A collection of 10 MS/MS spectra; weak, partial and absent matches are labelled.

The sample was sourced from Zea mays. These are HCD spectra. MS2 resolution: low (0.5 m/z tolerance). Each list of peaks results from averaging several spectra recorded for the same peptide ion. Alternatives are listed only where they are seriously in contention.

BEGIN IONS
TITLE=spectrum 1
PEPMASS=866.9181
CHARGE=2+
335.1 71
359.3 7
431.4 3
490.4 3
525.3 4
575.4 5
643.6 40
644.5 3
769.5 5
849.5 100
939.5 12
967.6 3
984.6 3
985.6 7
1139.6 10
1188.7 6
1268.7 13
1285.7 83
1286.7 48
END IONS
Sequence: GNYLPADQYLNHAEK
Confidence in the match: 60%
Explained peaks: 1188.7 y(10), 1285.7 y(11), 643.6 y(11)^2+, 335.1 b(3), 984.6 y(8)-H2O, 985.6 y(8)-NH3, 1268.7 y(11)-NH3, 431.4 b(4)-NH3, 1286.7 y(11) isotope

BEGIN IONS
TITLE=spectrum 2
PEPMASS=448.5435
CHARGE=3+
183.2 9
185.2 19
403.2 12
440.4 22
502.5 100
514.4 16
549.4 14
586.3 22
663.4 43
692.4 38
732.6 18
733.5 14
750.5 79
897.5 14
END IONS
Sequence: FEGLM(ox)SHVDHR
Confidence in the match: 90%
Modified residues: oxidation on M5
Formula: C57H86N18O18S
Explained peaks: 663.4 y(5), 750.5 y(6), 897.5 y(7), 440.4 y(7)-H2O^2+

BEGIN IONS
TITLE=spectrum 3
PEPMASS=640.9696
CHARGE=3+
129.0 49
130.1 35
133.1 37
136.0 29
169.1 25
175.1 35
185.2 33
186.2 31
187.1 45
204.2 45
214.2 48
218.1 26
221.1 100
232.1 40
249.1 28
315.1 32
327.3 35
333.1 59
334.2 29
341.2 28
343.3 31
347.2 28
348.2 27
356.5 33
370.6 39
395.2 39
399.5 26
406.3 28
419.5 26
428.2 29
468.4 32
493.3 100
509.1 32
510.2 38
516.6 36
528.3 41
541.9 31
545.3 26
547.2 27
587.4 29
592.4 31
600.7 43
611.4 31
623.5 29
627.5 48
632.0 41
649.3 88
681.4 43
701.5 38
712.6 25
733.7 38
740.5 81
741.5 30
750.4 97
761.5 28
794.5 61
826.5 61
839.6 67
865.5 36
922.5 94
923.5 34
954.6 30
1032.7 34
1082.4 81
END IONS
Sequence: KFHDVLVC(cam)GDTGVC(cam)EGK
Confidence in the match: 99%
Modified residues: carbamidomethylation on C8 and carbamidomethylation on C14
Formula: C81H129N23O27S2
Explained peaks: 204.2 y(2), 333.1 y(3), 493.3 y(4), 592.4 y(5), 649.3 y(6), 750.4 y(7), 865.5 y(8), 922.5 y(9), 1082.4 y(10), 541.9 y(10)^2+, 528.3 b(4), 740.5 b(6), 839.6 b(7), 395.2 b(3)-H2O, 712.6 a(6), 741.5 b(6) isotope, 923.5 y(9) isotope

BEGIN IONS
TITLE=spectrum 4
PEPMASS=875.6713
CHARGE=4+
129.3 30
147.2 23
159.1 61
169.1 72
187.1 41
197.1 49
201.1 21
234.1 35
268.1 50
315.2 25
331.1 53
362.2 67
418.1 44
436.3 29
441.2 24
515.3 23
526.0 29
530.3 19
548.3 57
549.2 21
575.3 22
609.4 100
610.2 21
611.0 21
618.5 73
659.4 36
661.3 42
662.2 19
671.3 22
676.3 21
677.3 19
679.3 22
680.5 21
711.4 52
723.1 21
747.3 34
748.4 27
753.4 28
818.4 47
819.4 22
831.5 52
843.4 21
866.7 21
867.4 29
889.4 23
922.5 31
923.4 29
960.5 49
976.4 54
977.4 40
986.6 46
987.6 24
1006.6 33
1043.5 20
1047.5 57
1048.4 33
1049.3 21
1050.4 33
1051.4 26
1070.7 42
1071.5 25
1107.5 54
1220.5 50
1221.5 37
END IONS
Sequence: KVEASM(ox)ATTDVAPVAPAPVEDEN(deam)LASAAAEESPSK
Confidence in the match: 99%
Modified residues: oxidation on M6 and deamidation on N23
Formula: C147H239N37O59S
Explained peaks: 147.2 y(1), 234.1 y(2), 331.1 y(3), 418.1 y(4), 676.3 y(6), 747.3 y(7), 818.4 y(8), 889.4 y(9), 976.4 y(10), 1047.5 y(11), 515.3 b(5), 1050.4 b(10), 526.0 b(10)^2+, 575.3 b(11)^2+, 1220.5 b(12), 611.0 b(12)^2+, 659.4 b(13)^2+, 530.3 y(5)-NH3, 819.4 y(8) isotope, 977.4 y(10) isotope, 1051.4 b(10) isotope, 1221.5 b(12) isotope

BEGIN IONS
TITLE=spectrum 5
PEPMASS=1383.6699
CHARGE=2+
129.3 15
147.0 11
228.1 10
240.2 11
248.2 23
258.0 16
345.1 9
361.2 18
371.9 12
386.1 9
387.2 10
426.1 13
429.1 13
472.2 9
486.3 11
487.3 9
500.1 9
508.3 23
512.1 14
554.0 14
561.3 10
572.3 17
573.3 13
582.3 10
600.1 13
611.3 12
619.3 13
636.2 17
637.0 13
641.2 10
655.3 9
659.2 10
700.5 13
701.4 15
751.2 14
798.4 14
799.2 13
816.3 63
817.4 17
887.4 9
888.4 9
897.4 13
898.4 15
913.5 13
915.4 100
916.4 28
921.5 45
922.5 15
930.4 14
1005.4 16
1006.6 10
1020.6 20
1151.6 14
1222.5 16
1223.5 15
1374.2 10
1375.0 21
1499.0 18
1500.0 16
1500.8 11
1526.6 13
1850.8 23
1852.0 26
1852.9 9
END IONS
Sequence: KQESVEDVPC(cam)GN(deam)TVAMVGLDQFITK
Confidence in the match: 98%
Modified residues: carbamidomethylation on C10 and deamidation on N12
Formula: C118H192N30O42S2
Explained peaks: 147.0 y(1), 248.2 y(2), 361.2 y(3), 508.3 y(4), 636.2 y(5), 921.5 y(8), 1020.6 y(9), 1151.6 y(10), 1222.5 y(11), 386.1 b(3), 572.3 b(5), 701.4 b(6), 816.3 b(7), 915.4 b(8), 619.3 y(5)-NH3, 240.2 b(2)-NH3, 897.4 b(8)-H2O, 898.4 b(8)-NH3, 1526.6 b(14)-H2O, 887.4 a(8), 798.4 b(7)-H2O or y(15)^2+, 1375.0 precursor-H2O^2+, 817.4 b(7) isotope, 916.4 b(8) isotope, 922.5 y(8) isotope, 1223.5 y(11) isotope

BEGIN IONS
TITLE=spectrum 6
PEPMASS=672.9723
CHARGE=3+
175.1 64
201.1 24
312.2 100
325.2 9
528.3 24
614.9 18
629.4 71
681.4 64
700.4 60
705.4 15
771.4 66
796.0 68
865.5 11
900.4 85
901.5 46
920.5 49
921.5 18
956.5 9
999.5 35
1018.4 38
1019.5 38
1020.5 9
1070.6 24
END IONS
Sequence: KADPAES(ph)PAAVEAATTN(deam)HR
Confidence in the match: 99%
Modified residues: phosphorylation on S7 and deamidation on N17
Formula: C80H130N25O34P
Explained peaks: 175.1 y(1), 312.2 y(2), 528.3 y(4), 629.4 y(5), 700.4 y(6), 771.4 y(7), 900.4 y(8), 999.5 y(9), 1070.6 y(10), 1018.4 b(10), 796.0 b(16)^2+, 681.4 b(7)-H3PO4, 920.5 b(10)-H3PO4, 614.9 b(12)-H2O^2+ or b(18)^3+, 901.5 y(8) isotope, 921.5 b(10)-H3PO4 isotope

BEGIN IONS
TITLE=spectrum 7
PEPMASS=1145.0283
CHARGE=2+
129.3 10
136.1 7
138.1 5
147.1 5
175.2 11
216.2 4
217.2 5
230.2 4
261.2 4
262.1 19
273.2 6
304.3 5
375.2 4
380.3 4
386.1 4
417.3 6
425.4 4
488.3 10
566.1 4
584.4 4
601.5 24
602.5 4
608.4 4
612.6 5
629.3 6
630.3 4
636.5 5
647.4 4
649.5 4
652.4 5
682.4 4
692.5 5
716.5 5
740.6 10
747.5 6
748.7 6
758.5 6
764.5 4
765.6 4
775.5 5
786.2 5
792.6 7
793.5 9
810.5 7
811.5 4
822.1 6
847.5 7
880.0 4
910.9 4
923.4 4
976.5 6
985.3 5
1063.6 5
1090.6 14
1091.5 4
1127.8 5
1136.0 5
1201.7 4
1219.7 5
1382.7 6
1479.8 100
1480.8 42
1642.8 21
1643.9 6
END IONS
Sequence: FNIGSQYPYENEMDLALER
Confidence in the match: 99%
Modified residues: none
Formula: C101H149N25O34S
Explained peaks: 175.2 y(1), 304.3 y(2), 417.3 y(3), 488.3 y(4), 601.5 y(5), 716.5 y(6), 847.5 y(7), 976.5 y(8), 1090.6 y(9), 1219.7 y(10), 1382.7 y(11), 1479.8 y(12), 740.6 y(12)^2+, 1642.8 y(13), 822.1 y(13)^2+, 262.1 b(2), 375.2 b(3), 647.4 b(6), 810.5 b(7), 584.4 y(5)-NH3, 1201.7 y(10)-H2O, 629.3 b(6)-H2O, 793.5 b(7)-NH3, 136.1 immonium Y, 602.5 y(5) isotope, 811.5 b(7) isotope, 1091.5 y(9) isotope, 1480.8 y(12) isotope, 1643.9 y(13) isotope

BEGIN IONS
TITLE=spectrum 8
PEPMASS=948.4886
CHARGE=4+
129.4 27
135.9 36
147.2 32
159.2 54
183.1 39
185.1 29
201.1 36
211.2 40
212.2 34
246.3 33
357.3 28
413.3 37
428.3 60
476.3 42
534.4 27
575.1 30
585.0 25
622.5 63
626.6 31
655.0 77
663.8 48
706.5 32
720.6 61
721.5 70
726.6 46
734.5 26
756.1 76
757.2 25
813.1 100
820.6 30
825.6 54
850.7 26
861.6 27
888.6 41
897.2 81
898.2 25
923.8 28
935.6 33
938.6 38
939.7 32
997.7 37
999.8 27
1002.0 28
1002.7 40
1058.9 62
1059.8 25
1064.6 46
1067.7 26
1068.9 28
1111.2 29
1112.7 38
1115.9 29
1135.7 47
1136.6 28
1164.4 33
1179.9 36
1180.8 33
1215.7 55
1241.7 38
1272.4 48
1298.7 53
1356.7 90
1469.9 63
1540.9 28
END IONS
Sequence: GRFDHIVIETTGLANPAPIIQ(deam)TFYAEDVVFNDVK
Confidence in the match: 60%
Also possible: GRFDHIVIETTGLAN(deam)PAPIIQTFYAEDVVFNDVK (35%)
Localization is not certain.
Explained peaks (top candidate): 147.2 y(1), 246.3 y(2), 622.5 y(5), 721.5 y(6), 820.6 y(7), 935.6 y(8), 1064.6 y(9), 1135.7 y(10), 1298.7 y(11), 476.3 b(4), 825.6 b(7), 413.3 b(7)^2+, 938.6 b(8), 1067.7 b(9), 534.4 b(9)^2+, 585.0 b(10)^2+, 720.6 b(13)^2+, 756.1 b(14)^2+, 813.1 b(15)^2+, 861.6 b(16)^2+, 897.2 b(17)^2+, 1002.0 b(19)^2+, 1058.9 b(20)^2+, 1215.7 b(33)^3+, 1136.6 y(10) isotope

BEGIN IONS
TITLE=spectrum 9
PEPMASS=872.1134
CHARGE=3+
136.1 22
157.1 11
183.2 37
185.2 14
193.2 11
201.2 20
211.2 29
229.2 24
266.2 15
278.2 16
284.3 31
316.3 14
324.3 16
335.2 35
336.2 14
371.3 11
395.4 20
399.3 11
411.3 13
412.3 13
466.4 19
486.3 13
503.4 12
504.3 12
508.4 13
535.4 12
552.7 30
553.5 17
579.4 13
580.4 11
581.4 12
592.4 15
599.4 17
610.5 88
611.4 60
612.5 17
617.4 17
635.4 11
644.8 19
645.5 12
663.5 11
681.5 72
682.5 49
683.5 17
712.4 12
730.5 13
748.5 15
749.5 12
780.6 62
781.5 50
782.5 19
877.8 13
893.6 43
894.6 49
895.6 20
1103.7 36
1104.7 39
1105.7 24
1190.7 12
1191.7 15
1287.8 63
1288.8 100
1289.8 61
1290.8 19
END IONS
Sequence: IDMSTSLLGYN(deam)MPSPIIVAPTGAHK
Confidence in the match: 99%
Modified residues: deamidation on N11
Formula: C116H188N28O36S2
Explained peaks: 284.3 y(2), 412.3 y(4), 610.5 y(6), 681.5 y(7), 780.6 y(8), 893.6 y(9), 1103.7 y(11), 552.7 y(11)^2+, 1190.7 y(12), 1287.8 y(13), 644.8 y(13)^2+, 877.8 y(17)^2+, 229.2 b(2), 635.4 b(6), 748.5 b(7), 266.2 y(2)-H2O, 592.4 y(6)-H2O, 663.5 y(7)-H2O, 211.2 b(2)-H2O, 617.4 b(6)-H2O, 730.5 b(7)-H2O, 201.2 a(2), 136.1 immonium Y

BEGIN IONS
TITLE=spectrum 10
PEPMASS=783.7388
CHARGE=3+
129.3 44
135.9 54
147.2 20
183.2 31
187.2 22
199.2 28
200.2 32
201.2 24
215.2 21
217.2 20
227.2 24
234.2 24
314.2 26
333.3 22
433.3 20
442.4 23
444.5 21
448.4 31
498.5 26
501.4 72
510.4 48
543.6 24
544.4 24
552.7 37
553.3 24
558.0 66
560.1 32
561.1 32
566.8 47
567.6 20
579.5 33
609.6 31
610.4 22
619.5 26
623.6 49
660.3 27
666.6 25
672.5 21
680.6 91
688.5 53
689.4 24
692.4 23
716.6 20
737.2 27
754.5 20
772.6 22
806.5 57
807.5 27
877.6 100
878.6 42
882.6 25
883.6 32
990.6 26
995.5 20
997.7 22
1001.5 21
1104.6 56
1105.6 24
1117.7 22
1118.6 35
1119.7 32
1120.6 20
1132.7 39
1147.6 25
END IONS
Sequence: INEGHHPFSLLNIANIMDVSK
Confidence in the match: 99%
Modified residues: none
Formula: C104H165N29O31S
Explained peaks: 147.2 y(1), 234.2 y(2), 333.3 y(3), 448.4 y(4), 579.5 y(5), 692.4 y(6), 806.5 y(7), 877.6 y(8), 990.6 y(9), 1104.6 y(10), 609.6 y(11)^2+, 1118.6 y(20)^2+, 688.5 b(6), 510.4 b(9)^2+, 1132.7 b(10), 566.8 b(10)^2+, 623.6 b(11)^2+, 680.6 b(12)^2+, 737.2 b(13)^2+, 772.6 b(14)^2+, 217.2 y(2)-NH3, 1001.5 b(9)-H2O, 558.0 b(10)-H2O^2+, 200.2 a(2), 689.4 b(6) isotope, 807.5 y(7) isotope, 878.6 y(8) isotope, 1105.6 y(10) isotope